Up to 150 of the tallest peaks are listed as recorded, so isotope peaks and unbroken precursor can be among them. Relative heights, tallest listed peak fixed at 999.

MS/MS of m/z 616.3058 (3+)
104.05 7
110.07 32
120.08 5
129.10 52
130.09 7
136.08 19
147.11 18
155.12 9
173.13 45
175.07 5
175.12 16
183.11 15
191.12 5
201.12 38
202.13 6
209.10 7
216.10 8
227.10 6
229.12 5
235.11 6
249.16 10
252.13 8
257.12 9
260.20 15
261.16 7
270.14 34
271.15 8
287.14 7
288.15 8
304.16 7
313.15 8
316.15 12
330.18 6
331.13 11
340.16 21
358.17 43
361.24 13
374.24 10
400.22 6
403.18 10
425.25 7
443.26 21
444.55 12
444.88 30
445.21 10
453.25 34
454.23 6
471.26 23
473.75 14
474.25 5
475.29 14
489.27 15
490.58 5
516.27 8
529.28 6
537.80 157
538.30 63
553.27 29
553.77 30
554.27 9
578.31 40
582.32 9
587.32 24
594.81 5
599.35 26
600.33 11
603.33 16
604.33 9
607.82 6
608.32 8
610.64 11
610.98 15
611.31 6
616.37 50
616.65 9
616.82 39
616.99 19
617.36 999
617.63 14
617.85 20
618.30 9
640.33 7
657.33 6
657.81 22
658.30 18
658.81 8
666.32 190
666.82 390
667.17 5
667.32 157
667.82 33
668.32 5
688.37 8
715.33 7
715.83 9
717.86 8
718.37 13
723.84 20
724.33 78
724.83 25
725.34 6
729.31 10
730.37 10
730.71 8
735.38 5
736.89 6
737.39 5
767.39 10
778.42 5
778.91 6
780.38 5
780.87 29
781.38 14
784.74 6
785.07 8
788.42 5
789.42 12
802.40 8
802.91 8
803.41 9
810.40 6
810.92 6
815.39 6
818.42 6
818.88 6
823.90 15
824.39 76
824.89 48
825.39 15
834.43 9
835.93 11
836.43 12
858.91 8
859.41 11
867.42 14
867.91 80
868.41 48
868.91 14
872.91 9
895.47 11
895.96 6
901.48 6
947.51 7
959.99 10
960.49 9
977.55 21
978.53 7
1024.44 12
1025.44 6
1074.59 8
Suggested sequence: LSSLDPEGAASTDASNRR
Probability correct: 90%
Modified residues: none
Calculated monoisotopic mass: 1845.8817 Da
Mass error: +7.5 ppm
Protein match: tRNA dimethylallyltransferase (miaA, B2UPK2)
Residues: 135-152
Observed mass: 1845.896 Da
Order not fixed by the main ion series: P6-E7, G8-T12, A14-R17
Ions assigned:
y1: 175.12
y5: 603.33
y6: 718.37
y11++: 553.27
y13++: 666.32
y14++: 723.84
y15++: 780.38
y16++: 823.90
y17++: 867.42
b2: 201.12
b3: 288.15
b5: 516.27
y13-H2O++: 657.33
y13-NH3++: 657.81
y14-NH3++: 715.33
y16-NH3++: 815.39
b2-H2O: 183.11
b3-H2O: 270.14
a2: 173.13
int. GAAS: 287.14
int. SLD: 316.15
int. SSLD: 403.18
b2 13C: 202.13
b3-H2O 13C: 271.15
y11++ 13C: 553.77
y11++ 13C2: 554.27
y5 13C: 604.33
y14-NH3++ 13C: 715.83

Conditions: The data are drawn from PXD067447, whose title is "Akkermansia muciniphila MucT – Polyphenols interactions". Organism(s): Akkermansia muciniphila ATCC BAA-835. Protease: trypsin. How were the spectra acquired? On Orbitrap Exploris 480, using HCD.